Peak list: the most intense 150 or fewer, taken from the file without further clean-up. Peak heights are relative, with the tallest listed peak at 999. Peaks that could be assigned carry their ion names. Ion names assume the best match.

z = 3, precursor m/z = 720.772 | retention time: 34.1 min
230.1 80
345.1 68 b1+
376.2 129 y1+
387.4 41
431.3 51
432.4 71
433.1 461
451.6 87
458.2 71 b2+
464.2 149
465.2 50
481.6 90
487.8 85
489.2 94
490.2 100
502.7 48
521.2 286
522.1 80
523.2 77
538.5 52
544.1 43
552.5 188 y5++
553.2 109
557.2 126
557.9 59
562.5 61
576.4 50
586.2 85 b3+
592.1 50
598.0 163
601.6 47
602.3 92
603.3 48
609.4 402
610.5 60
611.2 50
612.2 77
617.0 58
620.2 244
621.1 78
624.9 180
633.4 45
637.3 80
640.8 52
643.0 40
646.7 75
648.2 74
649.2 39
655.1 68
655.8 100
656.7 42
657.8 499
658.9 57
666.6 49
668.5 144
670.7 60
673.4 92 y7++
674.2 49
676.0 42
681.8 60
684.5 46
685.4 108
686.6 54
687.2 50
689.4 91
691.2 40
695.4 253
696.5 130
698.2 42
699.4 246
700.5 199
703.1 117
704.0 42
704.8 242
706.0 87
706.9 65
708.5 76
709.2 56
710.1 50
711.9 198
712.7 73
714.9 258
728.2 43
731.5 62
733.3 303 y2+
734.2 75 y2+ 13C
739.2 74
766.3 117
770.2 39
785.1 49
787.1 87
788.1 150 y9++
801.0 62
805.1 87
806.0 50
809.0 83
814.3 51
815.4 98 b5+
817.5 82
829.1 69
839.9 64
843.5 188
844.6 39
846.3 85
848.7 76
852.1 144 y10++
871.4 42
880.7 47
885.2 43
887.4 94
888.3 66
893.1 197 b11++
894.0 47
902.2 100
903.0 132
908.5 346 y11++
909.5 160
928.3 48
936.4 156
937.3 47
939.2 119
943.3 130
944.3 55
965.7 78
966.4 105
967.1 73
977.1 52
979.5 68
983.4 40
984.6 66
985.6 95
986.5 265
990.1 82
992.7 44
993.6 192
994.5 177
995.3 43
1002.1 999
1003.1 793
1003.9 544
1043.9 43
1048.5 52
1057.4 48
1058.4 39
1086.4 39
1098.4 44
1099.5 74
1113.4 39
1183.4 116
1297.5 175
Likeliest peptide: [+229.1629]-DLQTQLEELQK[+229.1629]K[+229.1629], probability 0.90
Calculated monoisotopic mass: 2159.2770 Da
Backbone bonds with an ion: 7 of 11
Protein: Golgin subfamily A member 4 (GOLGA4, Q13439)
Position in protein: 2076-2087
Measured neutral mass: 2159.294 Da

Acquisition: Taxon: Homo sapiens. Sample conditions: material: cultured cells (cell lysate); medium: RPMI with 10% FBS. enzyme=trypsin. Recorded with CID fragmentation (instrument: Orbitrap Fusion Lumos). The fragment scans are low resolution (about ±0.5 m/z).